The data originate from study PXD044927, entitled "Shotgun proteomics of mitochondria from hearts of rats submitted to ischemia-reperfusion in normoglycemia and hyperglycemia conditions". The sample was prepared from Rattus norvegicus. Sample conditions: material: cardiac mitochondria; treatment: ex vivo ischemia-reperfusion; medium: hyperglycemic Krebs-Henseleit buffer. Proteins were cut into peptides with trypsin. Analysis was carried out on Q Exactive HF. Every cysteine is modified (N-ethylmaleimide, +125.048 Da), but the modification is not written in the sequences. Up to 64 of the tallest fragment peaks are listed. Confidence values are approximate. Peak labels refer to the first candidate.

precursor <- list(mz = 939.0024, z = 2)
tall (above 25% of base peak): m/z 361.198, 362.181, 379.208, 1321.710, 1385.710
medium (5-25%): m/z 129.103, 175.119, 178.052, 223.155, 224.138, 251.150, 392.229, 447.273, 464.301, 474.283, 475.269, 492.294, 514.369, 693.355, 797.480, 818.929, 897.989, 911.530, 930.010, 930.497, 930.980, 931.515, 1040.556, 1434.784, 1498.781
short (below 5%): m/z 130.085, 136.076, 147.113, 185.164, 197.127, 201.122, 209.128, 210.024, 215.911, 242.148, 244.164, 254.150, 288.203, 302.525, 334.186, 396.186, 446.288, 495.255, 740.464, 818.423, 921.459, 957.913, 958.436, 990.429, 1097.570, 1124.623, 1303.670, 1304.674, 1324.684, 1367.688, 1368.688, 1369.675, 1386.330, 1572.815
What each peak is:
* 175.119 = y1
* 223.155 = internal LH-CO
* 224.138 = b2-H2O
* 242.148 = b2
* 251.150 = internal LH
* 288.203 = y2
* 361.198 = b3-H2O
* 362.181 = b3-NH3
* 379.208 = b3
* 474.283 = b4-H2O
* 475.269 = b4-NH3
* 492.294 = b4
* 514.369 = y4
* 693.355 = y12²⁺
* 740.464 = y6
* 797.480 = y7
* 818.423 = y14²⁺
* 818.929 = y14²⁺ iso1
* 911.530 = y8
* 930.010 = precursor-H2O²⁺
* 930.497 = precursor-NH3²⁺
* 1040.556 = y9
* 1321.710 = y12-CH4SO
* 1367.688 = y12-H2O
* 1368.688 = y12-NH3
* 1385.710 = y12
* 1434.784 = y13-CH4SO
* 1498.781 = y13
Best match: QLHIPTM[Oxidation]ENGPELILR (very high)
PTMs: oxidation on M7
Formula: C82H137N23O25S
Calculated monoisotopic mass: 1875.9877 Da
From protein: Branched-chain-amino-acid aminotransferase, mitochondrial (Bcat2, O35854)
Species: Rattus norvegicus
Order taken from the database: Q1-L2, P5-M7, P11-E12